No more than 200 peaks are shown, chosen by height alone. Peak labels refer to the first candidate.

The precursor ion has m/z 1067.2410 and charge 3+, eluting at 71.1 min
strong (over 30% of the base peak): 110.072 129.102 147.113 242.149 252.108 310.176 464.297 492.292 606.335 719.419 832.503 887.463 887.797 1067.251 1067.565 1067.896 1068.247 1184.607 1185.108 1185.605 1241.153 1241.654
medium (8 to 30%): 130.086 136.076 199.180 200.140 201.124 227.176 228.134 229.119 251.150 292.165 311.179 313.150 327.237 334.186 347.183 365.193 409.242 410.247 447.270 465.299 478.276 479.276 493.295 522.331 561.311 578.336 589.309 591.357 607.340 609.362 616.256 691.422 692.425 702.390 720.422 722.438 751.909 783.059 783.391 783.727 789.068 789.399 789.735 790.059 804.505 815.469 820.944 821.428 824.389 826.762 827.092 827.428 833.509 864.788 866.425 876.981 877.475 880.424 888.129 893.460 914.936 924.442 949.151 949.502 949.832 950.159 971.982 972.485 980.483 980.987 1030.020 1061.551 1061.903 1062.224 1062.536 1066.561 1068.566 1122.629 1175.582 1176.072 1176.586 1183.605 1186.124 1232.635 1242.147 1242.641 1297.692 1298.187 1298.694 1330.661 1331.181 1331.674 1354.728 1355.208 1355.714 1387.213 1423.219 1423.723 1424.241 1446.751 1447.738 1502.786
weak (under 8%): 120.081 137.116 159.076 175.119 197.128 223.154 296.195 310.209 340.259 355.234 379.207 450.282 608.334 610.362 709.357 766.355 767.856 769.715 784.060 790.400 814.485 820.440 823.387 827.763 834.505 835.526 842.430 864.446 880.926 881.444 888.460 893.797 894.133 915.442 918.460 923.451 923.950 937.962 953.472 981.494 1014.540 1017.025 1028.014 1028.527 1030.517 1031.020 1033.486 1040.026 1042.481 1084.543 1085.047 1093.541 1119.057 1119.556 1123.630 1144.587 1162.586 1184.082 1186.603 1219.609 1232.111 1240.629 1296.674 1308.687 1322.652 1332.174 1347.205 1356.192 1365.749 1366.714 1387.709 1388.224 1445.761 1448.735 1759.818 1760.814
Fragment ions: y1 (147.113), y2 (310.176), y3 (409.242), y4 (522.331), y5 (609.362), y6 (722.438), y7 (835.526), y10 (1122.629), y13^2 (751.909), y14^2 (820.440), y15^2 (876.981), y21^2 (1184.607), y22^2 (1241.153), y23^2 (1297.692), y24^2 (1354.728), y25^2 (1423.219), b3 (242.149), b4 (355.234), b5 (492.292), b6 (606.335), b7 (719.419), b8 (832.503), b14 (1447.738), b27^2 (1445.761), y1-18 (129.102), y1-17 (130.086), y2-18 (292.165), y5-18 (591.357), y21-18^2 (1175.582), y22-17^2 (1232.635), b6-17 (589.309), b7-17 (702.390), b8-18 (814.485), b8-17 (815.469), b17-17^2 (937.962), b25-17^2 (1331.181), b26-18^2 (1387.213), a4 (327.237), a5 (464.297), a6 (578.336), a7 (691.422), a8 (804.505), p-17^3 (1061.551), internal GT (159.076), internal LL-28 (199.180), internal NI-28 (200.140), internal LS (201.124), internal LH-28 (223.154), internal LL (227.176), internal NI (228.134), internal DL (229.119), internal LH (251.150), internal HN (252.108), internal PSQ (313.150), internal LHN (365.193), internal LLHN (478.276), internal PSQSTD (616.256), H immonium (110.072), Y immonium (136.076), y2 isotope (311.179), y3 isotope (410.247), a5 isotope (465.299), internal LLHN isotope (479.276), b5 isotope (493.295), b6 isotope (607.340), y5 isotope (610.362), a7 isotope (692.425), b7 isotope (720.422), y14^2 isotope (820.944), b8 isotope (833.509), b8 2nd isotope (834.505), y15^2 isotope (877.475), y10 isotope (1123.630), y21^2 isotope (1185.108), y21^2 2nd isotope (1185.605), y22^2 isotope (1241.654), y22^2 2nd isotope (1242.147), y22^2 3rd isotope (1242.641), y23^2 isotope (1298.187), y23^2 2nd isotope (1298.694), b25-17^2 isotope (1331.674), b25-17^2 2nd isotope (1332.174), b26-18^2 isotope (1387.709), y25^2 isotope (1423.723), b14 isotope (1448.735)
Peptide candidates:
* AGLLHNILPSQSTDLHH(+57.02)SVGTELLSLVYK | tentative
* AGLLHNILPSQSTDLHHSVGTE(+57.02)LLSLVYK | speculative
* AGLLHNILPSQSTDLH(+57.02)HSVGTELLSLVYK | speculative
Precursor neutral mass: 3198.701 Da

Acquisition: organism=Homo sapiens. Sample conditions: strain: HEK293T; material: nuclear extract pull-down; extract: mononucleosome pull-down, in-gel digest; bait: H2AK119ub1 mononucleosome and unmodified H2A mononucleosome mixed. Protease: trypsin. Instrument: Q Exactive; fragmentation: HCD.